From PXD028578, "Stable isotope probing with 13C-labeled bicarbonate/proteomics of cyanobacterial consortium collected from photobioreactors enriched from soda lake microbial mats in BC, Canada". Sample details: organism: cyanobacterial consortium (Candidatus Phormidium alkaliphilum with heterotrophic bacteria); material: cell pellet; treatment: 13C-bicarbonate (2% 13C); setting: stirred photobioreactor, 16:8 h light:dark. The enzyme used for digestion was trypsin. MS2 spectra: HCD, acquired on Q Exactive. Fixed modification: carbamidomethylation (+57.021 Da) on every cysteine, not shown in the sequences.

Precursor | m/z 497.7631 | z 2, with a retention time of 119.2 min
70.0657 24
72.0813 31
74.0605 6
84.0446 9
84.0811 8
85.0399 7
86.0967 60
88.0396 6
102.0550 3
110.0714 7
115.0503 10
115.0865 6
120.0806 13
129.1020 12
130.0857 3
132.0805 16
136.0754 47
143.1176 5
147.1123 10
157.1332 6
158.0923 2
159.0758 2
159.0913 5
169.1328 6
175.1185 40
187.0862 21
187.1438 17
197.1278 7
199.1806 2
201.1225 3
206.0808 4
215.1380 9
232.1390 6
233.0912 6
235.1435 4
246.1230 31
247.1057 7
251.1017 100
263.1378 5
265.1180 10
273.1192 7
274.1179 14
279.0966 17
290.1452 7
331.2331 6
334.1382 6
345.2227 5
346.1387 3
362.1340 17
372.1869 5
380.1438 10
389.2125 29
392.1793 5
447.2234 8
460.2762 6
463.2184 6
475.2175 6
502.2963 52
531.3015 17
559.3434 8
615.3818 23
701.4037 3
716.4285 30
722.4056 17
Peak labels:
m/z 175.1185: y1
m/z 290.1452: y2
m/z 389.2125: y3
m/z 502.2963: y4
m/z 615.3818: y5
m/z 716.4285: y6
m/z 279.0966: b2
m/z 380.1438: b3
m/z 158.0923: y1-NH3
m/z 273.1192: y2-NH3
m/z 372.1869: y3-NH3
m/z 362.1340: b3-H2O
m/z 475.2175: b4-H2O
m/z 88.0396: a1
m/z 251.1017: a2
m/z 187.1438: internal TL-CO
m/z 197.1278: internal TL-H2O
m/z 215.1380: internal TL
m/z 247.1057: internal YT-H2O
m/z 265.1180: internal YT
m/z 72.0813: imm. V
m/z 74.0605: imm. T
m/z 86.0967: imm. L/I
m/z 136.0754: imm. Y
Proposed peptides:
* DYTLIVDR [99%]
PTMs: none
Theoretical neutral mass: 993.5131 Da
Precursor mass error: -1.5 ppm
Measured neutral mass: 993.512 Da